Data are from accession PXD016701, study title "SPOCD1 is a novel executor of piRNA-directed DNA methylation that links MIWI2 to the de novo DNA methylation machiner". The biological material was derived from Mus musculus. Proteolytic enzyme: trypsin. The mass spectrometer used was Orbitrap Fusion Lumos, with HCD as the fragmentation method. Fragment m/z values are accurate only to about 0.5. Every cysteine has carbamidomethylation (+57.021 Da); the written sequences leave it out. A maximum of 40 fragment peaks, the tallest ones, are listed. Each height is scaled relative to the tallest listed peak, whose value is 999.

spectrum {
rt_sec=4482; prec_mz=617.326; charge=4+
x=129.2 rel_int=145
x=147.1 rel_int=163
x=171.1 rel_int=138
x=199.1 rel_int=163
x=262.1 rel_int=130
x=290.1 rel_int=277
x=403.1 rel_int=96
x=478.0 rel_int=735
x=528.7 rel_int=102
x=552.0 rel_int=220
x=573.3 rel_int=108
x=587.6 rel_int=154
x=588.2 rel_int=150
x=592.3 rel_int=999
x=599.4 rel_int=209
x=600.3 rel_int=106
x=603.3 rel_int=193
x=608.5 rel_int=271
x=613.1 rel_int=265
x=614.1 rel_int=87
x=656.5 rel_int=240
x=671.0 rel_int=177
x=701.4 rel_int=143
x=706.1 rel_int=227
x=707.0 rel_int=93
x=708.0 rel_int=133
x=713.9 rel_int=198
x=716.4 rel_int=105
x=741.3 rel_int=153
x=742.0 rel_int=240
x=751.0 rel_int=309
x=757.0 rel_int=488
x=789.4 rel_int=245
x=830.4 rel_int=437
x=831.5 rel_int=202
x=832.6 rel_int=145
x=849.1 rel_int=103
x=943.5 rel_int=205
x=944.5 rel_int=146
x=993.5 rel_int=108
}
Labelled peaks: 147.1 y1 +K; 478.0 y8(2+); 656.5 y11(2+) +IED; 706.1 y12(2+) +V; 741.3 y13(2+) +A; 849.1 y15(2+) +SQ; 671.0 y18(3+) +GKQ; 713.9 y19(3+) +E; 789.4 y21(3+) +PE; 199.1 b2 +TP; 528.7 b10(2+); 129.2 y1-H2O; 171.1 a2; 757.0 b14(2+) or y20(3+); 613.1 parent-H2O(4+)
Best hit: TPEEGKQSQAVIEDARLPLEQK
Match confidence: high, 99%
Mods: none | Molecular formula: C105H176N30O38 | Intensity explained: 40% | Bonds covered: 10 of 21 | Source protein: Ras GTPase-activating-like protein IQGAP2 (Iqgap2, Q3UQ44) | Residues: 1349-1370 | Organism: Mus musculus | Measured neutral mass: 2465.275 Da | Residues the ladder does not order: G5-Q7, S8-Q9, I12-D14, A15-Q21